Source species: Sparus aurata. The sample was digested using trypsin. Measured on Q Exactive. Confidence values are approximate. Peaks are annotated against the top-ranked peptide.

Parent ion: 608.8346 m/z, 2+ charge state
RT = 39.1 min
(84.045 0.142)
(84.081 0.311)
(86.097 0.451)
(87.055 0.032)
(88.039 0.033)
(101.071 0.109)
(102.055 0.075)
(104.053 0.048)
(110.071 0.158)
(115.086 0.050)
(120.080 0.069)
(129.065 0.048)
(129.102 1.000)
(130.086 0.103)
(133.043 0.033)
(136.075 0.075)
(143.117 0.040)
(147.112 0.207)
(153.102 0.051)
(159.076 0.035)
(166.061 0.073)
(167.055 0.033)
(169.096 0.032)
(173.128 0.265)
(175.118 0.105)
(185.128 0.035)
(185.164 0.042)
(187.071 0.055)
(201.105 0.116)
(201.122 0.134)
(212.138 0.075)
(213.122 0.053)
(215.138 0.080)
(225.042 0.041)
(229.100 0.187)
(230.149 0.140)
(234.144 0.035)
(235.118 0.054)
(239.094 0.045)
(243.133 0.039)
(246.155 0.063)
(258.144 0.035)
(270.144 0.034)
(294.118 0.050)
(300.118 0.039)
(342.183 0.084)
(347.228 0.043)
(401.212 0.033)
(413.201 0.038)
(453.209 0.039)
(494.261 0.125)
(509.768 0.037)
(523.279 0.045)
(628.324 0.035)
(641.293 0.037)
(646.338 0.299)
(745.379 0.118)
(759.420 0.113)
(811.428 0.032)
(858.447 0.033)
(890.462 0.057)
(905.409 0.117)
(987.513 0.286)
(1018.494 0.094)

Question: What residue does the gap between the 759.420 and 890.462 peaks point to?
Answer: The peaks are 131.042 apart, matching methionine (M) with residue mass 131.040.

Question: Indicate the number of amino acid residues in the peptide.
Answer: 11 residues long.

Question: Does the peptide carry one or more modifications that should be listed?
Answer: No, none to report.

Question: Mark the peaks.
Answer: 147.112 y1, 234.144 y2, 347.228 y3, 646.338 y6, 759.420 y7, 890.462 y8, 987.513 y9, 494.261 y9^2+, 230.149 b2, 129.102 y1-H2O, 130.086 y1-NH3, 628.324 y6-H2O, 212.138 b2-H2O, 213.122 b2-NH3, 300.118 int. PSD, 342.183 int. PML, 413.201 int. LPSD, 641.293 int. PMLPSD, 84.081 K-NH3 immonium, 86.097 L/I immonium, 88.039 D immonium, 104.053 M immonium

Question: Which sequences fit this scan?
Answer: TKPMLPSDLSK (prob. 0.99)
Further peaks fit a co-eluting peptide: TVLC(+57.02)GSVTPER, charge 2, m/z 609.81; its peaks: 175.118 y1, 201.122 b2, 401.212 y3, 745.379 y7, 905.409 y8, 1018.494 y9